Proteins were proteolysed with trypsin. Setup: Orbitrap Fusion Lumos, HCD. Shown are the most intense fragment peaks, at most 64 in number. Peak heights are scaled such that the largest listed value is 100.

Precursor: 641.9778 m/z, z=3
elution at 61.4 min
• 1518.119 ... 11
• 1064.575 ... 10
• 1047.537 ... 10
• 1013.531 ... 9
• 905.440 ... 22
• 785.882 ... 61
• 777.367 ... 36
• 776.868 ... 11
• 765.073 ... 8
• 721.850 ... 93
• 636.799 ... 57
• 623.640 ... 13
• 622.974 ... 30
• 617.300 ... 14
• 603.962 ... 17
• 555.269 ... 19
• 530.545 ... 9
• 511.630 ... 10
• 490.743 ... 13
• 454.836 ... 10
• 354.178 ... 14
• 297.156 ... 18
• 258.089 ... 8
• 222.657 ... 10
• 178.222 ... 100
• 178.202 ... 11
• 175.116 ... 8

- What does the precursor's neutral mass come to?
  1922.912 Da; that is (m/z − 1.00728) times 3.

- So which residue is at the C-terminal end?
  Arginine (R)

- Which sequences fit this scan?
  * [-17.0265]-QK[+114.0429]QGIYEEYEDIRR, 99%

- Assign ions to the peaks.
  - 175.12: y1
- 222.66: y3^2
- 354.18: b2
- 490.74: y7^2
- 555.27: y8^2
- 636.80: y9^2
- 721.85: y11^2
- 776.87: y12-H2O^2
- 777.37: y12-NH3^2
- 785.88: y12^2

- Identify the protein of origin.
  Tyrosine-protein phosphatase non-receptor type 9 (PTPN9, P43378), residues 299 to 312.